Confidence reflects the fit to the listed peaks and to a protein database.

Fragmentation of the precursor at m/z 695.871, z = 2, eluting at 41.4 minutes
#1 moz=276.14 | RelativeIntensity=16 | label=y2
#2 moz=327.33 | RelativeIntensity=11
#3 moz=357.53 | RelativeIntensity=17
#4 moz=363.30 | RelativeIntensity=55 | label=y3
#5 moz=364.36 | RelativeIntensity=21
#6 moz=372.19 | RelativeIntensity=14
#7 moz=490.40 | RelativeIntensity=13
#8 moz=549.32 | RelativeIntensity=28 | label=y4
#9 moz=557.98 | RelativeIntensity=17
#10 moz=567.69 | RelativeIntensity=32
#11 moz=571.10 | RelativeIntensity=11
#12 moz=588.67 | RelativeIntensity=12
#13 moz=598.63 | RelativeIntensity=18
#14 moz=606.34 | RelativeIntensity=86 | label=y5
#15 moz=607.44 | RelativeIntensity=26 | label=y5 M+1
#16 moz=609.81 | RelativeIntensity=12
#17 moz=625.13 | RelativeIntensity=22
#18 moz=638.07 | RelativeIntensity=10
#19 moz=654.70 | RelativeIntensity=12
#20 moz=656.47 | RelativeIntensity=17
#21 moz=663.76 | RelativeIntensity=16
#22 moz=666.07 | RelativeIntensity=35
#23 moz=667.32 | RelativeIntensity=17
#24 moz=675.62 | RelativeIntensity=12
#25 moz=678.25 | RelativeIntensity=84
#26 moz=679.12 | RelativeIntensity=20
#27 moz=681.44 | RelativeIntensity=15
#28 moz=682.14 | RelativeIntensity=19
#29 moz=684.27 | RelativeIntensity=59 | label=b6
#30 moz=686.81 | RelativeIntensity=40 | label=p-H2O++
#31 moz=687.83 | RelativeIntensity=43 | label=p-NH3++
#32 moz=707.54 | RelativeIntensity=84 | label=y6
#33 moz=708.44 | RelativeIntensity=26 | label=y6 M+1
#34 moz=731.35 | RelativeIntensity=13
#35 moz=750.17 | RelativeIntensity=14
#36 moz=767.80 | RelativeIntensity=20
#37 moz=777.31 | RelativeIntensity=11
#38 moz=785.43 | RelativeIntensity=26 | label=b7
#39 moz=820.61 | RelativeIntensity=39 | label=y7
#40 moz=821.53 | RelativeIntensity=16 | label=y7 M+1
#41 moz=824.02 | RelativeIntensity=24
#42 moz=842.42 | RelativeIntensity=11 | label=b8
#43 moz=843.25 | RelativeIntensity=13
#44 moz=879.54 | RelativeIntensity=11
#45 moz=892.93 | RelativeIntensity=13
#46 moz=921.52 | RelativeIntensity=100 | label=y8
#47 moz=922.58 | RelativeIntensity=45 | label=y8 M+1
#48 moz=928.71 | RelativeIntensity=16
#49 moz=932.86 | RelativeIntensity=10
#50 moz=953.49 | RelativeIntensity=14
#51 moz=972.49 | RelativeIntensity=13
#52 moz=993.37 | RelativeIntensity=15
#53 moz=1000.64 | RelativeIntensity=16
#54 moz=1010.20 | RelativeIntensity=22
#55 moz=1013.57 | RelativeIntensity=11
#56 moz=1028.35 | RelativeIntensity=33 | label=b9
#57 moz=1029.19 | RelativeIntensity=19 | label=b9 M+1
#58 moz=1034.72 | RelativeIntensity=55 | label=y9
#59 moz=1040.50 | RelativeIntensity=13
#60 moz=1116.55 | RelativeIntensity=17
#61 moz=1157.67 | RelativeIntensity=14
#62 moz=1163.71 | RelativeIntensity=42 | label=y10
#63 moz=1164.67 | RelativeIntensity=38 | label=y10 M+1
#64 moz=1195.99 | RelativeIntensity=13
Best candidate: VQEITITGWSTR
Certainty: near certain, 99%
Modifications: none
Formula: C61H99N17O20
Theoretical neutral mass: 1389.7252 Da
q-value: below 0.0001
Observed mass: 1389.727 Da
Residues whose order the peaks leave open: V1-Q2, T11-R12

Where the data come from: Sample origin: Verticillium longisporum. The study compares the secreted proteins (exoproteome) of the vascular plant pathogen Verticillium longisporum grown in different media, including non-plant media, pectin-rich simulated xylem medium and xylem sap extracted from Brassica napus. Pre-grown mycelium was shifted into each medium for four days, and supernatant proteins were analysed by gel-based label-free LC-MS/MS. Sample conditions: strain: Vl43; material: culture supernatant (exoproteome); medium: simulated xylem medium; time: 4 days in test medium after 4 days pre-culture. Proteins were subjected to digestion with trypsin. Instrument: LTQ Orbitrap Velos; fragmentation: CID. Fragment m/z values are accurate only to about 0.5.